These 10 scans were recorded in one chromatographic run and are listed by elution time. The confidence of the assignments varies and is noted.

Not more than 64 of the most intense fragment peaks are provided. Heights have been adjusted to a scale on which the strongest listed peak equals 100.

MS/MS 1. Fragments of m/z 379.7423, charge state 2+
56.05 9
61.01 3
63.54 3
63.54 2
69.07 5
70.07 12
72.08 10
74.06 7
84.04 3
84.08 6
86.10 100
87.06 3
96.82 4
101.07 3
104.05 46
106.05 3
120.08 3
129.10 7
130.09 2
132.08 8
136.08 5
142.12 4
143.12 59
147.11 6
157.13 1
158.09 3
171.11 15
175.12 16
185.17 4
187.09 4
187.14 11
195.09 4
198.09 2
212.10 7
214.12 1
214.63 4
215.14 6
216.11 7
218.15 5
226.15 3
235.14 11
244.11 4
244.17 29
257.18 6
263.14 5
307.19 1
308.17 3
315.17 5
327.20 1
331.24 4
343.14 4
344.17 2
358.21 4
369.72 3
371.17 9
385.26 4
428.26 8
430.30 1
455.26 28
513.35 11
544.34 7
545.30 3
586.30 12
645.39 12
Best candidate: ITNVLAK
Certainty: strong
Also possible: none close
Modifications: none
Theoretical neutral mass: 757.4698 Da
Precursor mass error: +0.3 ppm
Residues whose order the peaks leave open: none
Fragment assignments: 72.08 = imm V, 74.06 = imm T, 84.08 = imm K-NH3, 86.10 = imm L/I, 87.06 = imm N, 129.10 = y1-H2O, 130.09 = y1-NH3, 147.11 = y1, 187.14 = a2, 215.14 = b2, 218.15 = y2, 315.17 = internal TNV, 327.20 = internal NVL, 331.24 = y3, 430.30 = y4, 544.34 = y5, 645.39 = y6

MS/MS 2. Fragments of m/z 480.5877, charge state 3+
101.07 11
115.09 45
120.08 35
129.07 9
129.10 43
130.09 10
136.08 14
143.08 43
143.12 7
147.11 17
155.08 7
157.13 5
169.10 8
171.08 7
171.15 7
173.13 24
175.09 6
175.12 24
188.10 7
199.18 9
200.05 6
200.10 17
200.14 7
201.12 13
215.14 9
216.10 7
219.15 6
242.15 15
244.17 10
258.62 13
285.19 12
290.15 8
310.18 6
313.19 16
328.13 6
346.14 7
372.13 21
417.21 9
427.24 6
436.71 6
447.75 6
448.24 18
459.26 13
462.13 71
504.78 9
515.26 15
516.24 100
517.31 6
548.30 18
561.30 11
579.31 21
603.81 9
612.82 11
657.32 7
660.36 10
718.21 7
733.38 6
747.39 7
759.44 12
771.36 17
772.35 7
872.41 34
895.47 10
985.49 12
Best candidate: AAAGALITNTN(-17.03)SQPK
Certainty: weak
Also possible: AAAGALITN(-17.03)TNSQPK - very weak
Fragment assignments (best match): 101.07 = imm Q, 115.09 = a2, 129.10 = y1-H2O, 130.09 = y1-NH3, 143.08 = b2, 147.11 = y1, 200.10 = internal AAG, 242.15 = internal GAL, 244.17 = y2, 313.19 = internal AGAL, 436.71 = y8^2, 459.26 = y4, 657.32 = y6, 771.36 = y7, 872.41 = y8, 985.49 = y9

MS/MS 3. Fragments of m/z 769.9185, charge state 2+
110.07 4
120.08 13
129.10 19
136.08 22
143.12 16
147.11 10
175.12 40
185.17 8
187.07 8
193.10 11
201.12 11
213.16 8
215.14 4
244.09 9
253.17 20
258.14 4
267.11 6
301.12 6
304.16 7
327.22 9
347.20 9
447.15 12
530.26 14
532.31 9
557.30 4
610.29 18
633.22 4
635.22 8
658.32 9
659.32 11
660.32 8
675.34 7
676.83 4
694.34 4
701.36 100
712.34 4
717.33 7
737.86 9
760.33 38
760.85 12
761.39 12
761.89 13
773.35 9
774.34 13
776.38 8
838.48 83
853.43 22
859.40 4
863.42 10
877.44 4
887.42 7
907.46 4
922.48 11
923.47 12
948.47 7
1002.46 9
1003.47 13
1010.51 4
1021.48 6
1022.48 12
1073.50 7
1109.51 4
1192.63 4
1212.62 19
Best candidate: no reliable match

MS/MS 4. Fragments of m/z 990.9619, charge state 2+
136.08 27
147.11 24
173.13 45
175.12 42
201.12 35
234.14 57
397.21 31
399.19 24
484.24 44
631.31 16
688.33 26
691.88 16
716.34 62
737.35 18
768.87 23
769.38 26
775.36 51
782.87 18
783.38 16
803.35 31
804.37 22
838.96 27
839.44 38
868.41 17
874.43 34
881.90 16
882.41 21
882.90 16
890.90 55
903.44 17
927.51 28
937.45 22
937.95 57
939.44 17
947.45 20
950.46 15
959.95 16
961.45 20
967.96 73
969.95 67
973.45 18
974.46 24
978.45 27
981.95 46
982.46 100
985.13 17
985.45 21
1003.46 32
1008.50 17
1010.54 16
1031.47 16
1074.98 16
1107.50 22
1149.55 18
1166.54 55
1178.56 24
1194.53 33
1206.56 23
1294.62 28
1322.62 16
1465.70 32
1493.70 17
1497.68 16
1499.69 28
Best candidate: SLS(+27.99)EAGNKYEVSGFSYSK
Certainty: very weak
Also possible: none close
Fragment assignments: 136.08 = imm Y, 147.11 = y1, 173.13 = a2, 201.12 = b2, 234.14 = y2, 397.21 = y3, 484.24 = y4, 631.31 = y5, 688.33 = y6, 768.87 = y14^2, 769.38 = y14^2+i, 775.36 = y7, 874.43 = y8, 881.90 = y16-H2O^2, 890.90 = y16^2, 947.45 = y17^2, 950.46 = a9, 978.45 = b9, 981.95 = precursor-H2O^2, 982.46 = precursor-NH3^2, 985.45 = y9-H2O, 1003.46 = y9, 1107.50 = b10, 1166.54 = y10, 1178.56 = a11, 1206.56 = b11, 1294.62 = y11, 1465.70 = y13, 1497.68 = b14

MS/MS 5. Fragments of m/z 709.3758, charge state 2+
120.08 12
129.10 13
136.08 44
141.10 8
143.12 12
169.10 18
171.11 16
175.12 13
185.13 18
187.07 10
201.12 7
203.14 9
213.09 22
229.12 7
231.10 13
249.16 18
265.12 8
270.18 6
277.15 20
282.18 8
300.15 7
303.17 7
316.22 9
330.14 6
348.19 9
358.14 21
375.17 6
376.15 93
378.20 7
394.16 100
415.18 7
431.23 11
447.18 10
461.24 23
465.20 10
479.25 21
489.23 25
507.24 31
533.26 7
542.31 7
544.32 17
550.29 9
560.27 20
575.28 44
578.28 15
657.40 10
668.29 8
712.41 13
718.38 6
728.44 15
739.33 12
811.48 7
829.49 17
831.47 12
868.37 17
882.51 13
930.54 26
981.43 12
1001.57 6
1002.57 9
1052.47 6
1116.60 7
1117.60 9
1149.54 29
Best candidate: FC(+57.02)GAVAVGLPAAAGR selected as M+1
Certainty: moderate
Also possible: none close
Fragment assignments: 120.08 = imm F, 175.12 = y1, 303.17 = y3, 348.19 = y8-NH3^2, 542.31 = y6, 712.41 = y8, 811.48 = y9, 882.51 = y10

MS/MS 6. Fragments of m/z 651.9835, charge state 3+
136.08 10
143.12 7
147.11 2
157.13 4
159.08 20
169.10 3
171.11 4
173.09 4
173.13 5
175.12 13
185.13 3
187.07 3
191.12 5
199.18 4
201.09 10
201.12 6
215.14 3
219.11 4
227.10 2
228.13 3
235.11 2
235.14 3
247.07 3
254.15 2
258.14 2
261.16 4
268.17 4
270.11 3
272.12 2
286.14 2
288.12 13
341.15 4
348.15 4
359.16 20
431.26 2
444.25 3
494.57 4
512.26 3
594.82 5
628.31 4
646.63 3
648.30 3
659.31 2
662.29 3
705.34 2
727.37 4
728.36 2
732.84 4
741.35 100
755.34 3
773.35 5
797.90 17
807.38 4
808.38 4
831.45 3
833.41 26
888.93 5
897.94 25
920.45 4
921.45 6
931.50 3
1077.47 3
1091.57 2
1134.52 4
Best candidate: SAEAIPEQERDYFLER selected as M+1
Certainty: strong
Also possible: none close
Modifications: none
Theoretical neutral mass: 1951.9276 Da
Residues whose order the peaks leave open: S1-A2, P6-E7, Q8-D11, Y12-E15
Fragment assignments: 136.08 = imm Y, 157.13 = internal AI-CO, 159.08 = b2, 173.09 = internal AE-CO, 175.12 = y1, 185.13 = internal AI, 201.09 = internal AE, 227.10 = internal PE, 270.11 = b3-H2O, 272.12 = internal AEA, 288.12 = b3, 341.15 = b4-H2O, 359.16 = b4, 628.31 = y9^2, 727.37 = y5, 732.84 = y11-NH3^2, 741.35 = y11^2, 755.34 = internal PEQERD, 797.90 = y12^2, 808.38 = b8-H2O, 833.41 = y13^2, 888.93 = y14-H2O^2, 897.94 = y14^2

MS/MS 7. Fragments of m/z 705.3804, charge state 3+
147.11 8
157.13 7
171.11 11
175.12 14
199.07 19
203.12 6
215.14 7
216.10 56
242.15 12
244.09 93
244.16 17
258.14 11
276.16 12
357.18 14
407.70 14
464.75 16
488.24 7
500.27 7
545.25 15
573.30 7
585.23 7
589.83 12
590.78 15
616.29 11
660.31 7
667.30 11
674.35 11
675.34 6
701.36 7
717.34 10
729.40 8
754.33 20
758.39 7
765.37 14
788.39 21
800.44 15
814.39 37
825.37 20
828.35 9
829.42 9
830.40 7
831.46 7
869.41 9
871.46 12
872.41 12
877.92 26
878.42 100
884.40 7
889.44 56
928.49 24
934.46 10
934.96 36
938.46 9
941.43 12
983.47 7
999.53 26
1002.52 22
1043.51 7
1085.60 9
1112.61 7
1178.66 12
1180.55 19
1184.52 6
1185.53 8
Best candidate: AVAIM(+15.99)K(+27.99)AAAGALITNTNSQPK
Certainty: weak
Also possible: none close
Fragment assignments: 147.11 = y1, 171.11 = b2, 242.15 = b3, 244.16 = y2, 464.75 = b10^2, 500.27 = b11^2, 573.30 = y5, 674.35 = y6, 729.40 = b7, 788.39 = y7, 800.44 = b8, 872.41 = y8-NH3, 889.44 = y8, 928.49 = b10, 999.53 = b11, 1002.52 = y9, 1112.61 = b12

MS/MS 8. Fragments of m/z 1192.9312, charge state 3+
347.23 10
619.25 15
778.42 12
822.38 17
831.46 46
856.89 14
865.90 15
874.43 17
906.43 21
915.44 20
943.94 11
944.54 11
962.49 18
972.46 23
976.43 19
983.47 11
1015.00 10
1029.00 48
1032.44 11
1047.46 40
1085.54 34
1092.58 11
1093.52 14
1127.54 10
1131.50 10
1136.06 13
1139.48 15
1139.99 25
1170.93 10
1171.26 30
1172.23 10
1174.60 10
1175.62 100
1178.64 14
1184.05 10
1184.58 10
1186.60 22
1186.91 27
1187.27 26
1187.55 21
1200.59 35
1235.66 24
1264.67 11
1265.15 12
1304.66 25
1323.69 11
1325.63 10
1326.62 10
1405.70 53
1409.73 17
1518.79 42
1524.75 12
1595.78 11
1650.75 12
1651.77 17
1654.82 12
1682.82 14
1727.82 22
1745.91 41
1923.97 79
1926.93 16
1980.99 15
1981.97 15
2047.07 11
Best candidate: RAAEYM(+15.99)THAPNASINSVGGIITEPNSVNYVNLR selected as M+2
Certainty: strong
Also possible: none close
Modifications: oxidation on M6
Theoretical neutral mass: 3573.7634 Da
Residues whose order the peaks leave open: R1-H8, P10-N15, P24-V27, N28-R33
Fragment assignments: 778.42 = y6, 822.38 = b15^2, 856.89 = b16-H2O^2, 865.90 = b16^2, 906.43 = b17-H2O^2, 915.44 = b17^2, 943.94 = b18^2, 972.46 = b19^2, 976.43 = b8, 983.47 = b9-CH4SO, 1029.00 = b20^2, 1047.46 = b9, 1085.54 = b21^2, 1127.54 = b22-NH3^2, 1136.06 = b22^2, 1170.93 = precursor-CH4SO^3, 1171.26 = precursor-CH4SO^3+i, 1175.62 = y10, 1186.60 = precursor-NH3^3, 1200.59 = b23^2, 1264.67 = y24^2, 1304.66 = y11, 1405.70 = y12, 1518.79 = y13, 1745.91 = y16

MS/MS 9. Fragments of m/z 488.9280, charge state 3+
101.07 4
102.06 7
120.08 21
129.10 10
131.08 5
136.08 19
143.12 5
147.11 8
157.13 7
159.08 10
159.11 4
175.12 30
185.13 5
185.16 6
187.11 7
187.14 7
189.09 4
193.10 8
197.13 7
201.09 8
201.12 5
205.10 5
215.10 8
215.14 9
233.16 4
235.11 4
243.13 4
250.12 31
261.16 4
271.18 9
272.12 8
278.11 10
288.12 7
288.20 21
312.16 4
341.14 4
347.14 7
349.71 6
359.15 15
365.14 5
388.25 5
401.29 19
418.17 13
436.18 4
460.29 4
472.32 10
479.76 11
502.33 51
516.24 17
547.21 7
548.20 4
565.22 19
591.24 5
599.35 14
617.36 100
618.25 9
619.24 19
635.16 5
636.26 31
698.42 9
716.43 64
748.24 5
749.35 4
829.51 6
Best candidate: (+57.02)-GYSAEAIVDTILR
Certainty: moderate
Also possible: none close
Fragment assignments: 102.06 = imm E, 131.08 = internal SA-CO, 136.08 = imm Y, 157.13 = internal AI-CO, 159.08 = internal SA, 175.12 = y1, 185.13 = internal AI, 187.11 = internal VD-CO, 187.14 = internal TI-CO, 197.13 = internal TI-H2O, 201.09 = internal AE, 215.10 = internal VD, 215.14 = internal TI, 250.12 = a2, 271.18 = y2-NH3, 272.12 = internal AEA, 278.11 = b2, 288.12 = internal SAE, 288.20 = y2, 347.14 = b3-H2O, 349.71 = y6-H2O^2, 359.15 = internal SAEA, 365.14 = b3, 401.29 = y3, 418.17 = b4-H2O, 436.18 = b4, 502.33 = y4, 547.21 = b5-H2O, 565.22 = b5, 599.35 = y5-H2O, 617.36 = y5, 618.25 = b6-H2O, 636.26 = b6, 698.42 = y6-H2O, 716.43 = y6, 749.35 = b7, 829.51 = y7

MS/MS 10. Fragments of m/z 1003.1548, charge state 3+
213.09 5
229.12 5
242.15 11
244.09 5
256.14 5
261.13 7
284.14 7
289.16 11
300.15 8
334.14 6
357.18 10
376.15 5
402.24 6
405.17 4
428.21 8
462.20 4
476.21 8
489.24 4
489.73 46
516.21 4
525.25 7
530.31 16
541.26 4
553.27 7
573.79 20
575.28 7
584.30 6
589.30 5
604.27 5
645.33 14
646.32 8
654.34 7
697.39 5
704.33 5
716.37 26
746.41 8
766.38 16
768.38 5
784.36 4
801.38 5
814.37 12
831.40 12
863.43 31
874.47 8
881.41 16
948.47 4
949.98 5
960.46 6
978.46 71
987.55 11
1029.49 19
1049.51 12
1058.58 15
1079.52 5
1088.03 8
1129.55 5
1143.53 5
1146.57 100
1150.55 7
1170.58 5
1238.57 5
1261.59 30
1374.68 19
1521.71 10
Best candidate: IQDAFAANPDLTNLM(+15.99)LDPWFADQINR selected as M+2
Certainty: very strong
Also possible: none close
Modifications: oxidation on M15
Theoretical neutral mass: 3004.4389 Da
Residues whose order the peaks leave open: I1-Q2, A7-N8, P9-L14, N25-R26
Fragment assignments: 213.09 = internal PD, 229.12 = internal DL, 242.15 = b2, 244.09 = internal QD, 256.14 = internal PW-CO, 261.13 = internal LM(+15.99), 284.14 = internal PW, 289.16 = y2, 334.14 = internal DAF, 357.18 = b3, 376.15 = internal M(+15.99)LD, 402.24 = y3, 428.21 = b4, 462.20 = internal QDAF, 476.21 = internal TNLM(+15.99), 489.24 = internal LM(+15.99)LD, 530.31 = y4, 541.26 = internal PDLTN, 573.79 = y9^2, 575.28 = b5, 645.33 = y5, 646.32 = b6, 654.34 = internal PDLTNL, 716.37 = y6, 814.37 = b8-NH3, 831.40 = b8, 863.43 = y7, 1049.51 = y8, 1079.52 = y18-NH3^2, 1088.03 = y18^2, 1129.55 = y9-NH3, 1146.57 = y9, 1261.59 = y10, 1374.68 = y11, 1521.71 = y12

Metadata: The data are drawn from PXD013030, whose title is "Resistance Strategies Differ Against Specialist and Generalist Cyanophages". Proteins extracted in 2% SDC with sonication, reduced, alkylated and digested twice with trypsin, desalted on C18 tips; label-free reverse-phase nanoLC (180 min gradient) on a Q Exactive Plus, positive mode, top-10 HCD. Conditions of this sample: organism: Synechococcus; treatment: uninfected. The protein sample was treated with trypsin for digestion. Method used for fragmentation: HCD.